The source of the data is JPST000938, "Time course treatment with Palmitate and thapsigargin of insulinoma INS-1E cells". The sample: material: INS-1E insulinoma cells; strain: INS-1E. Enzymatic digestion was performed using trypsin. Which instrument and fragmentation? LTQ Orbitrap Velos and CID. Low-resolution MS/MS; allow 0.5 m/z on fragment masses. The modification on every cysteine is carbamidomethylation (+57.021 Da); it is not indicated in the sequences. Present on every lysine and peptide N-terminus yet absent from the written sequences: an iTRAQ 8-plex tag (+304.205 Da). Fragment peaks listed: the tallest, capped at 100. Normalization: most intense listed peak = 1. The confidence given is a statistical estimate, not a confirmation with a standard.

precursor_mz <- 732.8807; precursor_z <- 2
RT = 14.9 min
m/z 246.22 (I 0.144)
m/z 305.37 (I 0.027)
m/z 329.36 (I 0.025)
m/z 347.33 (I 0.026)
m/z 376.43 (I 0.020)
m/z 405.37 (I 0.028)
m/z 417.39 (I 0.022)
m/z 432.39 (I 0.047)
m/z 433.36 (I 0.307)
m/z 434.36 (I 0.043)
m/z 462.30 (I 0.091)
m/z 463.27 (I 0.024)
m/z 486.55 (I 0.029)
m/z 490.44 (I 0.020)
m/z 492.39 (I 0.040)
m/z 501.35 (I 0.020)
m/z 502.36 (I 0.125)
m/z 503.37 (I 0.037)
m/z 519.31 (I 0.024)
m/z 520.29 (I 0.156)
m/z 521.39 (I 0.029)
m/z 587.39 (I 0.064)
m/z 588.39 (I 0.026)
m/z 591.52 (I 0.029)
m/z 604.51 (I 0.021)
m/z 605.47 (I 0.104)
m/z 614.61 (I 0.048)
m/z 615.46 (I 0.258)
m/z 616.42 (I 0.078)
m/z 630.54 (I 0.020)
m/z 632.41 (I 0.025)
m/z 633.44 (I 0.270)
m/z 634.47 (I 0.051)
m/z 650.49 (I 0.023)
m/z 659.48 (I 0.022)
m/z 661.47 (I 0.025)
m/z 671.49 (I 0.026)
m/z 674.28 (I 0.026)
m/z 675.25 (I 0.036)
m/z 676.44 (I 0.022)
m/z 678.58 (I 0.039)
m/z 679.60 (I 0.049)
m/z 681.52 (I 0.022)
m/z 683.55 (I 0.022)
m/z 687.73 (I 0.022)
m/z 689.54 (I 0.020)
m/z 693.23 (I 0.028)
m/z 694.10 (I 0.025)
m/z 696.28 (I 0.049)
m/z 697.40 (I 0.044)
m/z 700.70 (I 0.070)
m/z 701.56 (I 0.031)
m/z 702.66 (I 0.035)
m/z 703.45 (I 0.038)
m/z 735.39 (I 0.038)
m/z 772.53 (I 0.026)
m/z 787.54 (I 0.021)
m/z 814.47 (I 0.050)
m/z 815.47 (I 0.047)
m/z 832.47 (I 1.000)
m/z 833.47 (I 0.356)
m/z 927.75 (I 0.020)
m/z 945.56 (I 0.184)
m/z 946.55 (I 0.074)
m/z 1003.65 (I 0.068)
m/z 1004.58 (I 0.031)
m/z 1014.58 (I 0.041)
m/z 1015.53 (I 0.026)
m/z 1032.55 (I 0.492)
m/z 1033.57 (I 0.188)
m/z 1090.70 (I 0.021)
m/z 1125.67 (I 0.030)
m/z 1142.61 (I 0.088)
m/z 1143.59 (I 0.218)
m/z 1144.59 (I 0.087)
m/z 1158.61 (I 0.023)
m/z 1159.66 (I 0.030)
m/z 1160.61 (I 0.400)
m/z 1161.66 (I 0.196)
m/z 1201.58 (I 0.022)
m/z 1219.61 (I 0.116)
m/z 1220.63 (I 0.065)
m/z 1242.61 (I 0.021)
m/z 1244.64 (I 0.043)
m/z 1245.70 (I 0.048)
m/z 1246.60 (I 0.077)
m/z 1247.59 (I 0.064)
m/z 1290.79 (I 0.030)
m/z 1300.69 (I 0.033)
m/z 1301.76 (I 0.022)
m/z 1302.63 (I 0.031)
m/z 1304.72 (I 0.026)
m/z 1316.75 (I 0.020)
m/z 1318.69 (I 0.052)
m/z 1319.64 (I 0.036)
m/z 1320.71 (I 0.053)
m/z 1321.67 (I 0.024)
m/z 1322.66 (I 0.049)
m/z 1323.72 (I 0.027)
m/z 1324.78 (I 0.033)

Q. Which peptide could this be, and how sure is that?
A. QSLPGSESEAR
Confidence: firm, 99%

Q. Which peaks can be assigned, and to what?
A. 832.47 y(8); 1032.55 y(10); 833.47 y(8) iso1; 433.36 b(1); 633.44 b(3); 615.46 b(3)-H2O; 1033.57 y(10) iso1; 945.56 y(9); 520.29 b(2); 246.22 y(2); 502.36 b(2)-H2O; 1219.61 b(9); 605.47 a(3); 462.30 y(4); 946.55 y(9) iso1; 1003.65 b(7); 1220.63 b(9) iso1; 634.47 b(3) iso1; 814.47 y(8)-H2O; 434.36 b(1) iso1; 1014.58 y(10)-H2O; 492.39 a(2); 735.39 y(7); 1004.58 b(7) iso1; 1290.79 b(10); 521.39 b(2) iso1; 405.37 a(1); 463.27 y(4) iso1; 1201.58 b(9)-H2O; 787.54 b(5); 1090.70 b(8)

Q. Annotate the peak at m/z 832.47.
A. m/z 832.47 is assigned as y(8), that is, the last 8 residues (PGSESEAR), charge 1+.

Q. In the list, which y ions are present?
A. y2, y4, y7, y8, y9 and y10.

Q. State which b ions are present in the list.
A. b1, b2, b3, b5, b7, b8, b9 and b10.

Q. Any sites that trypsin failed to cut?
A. None were missed.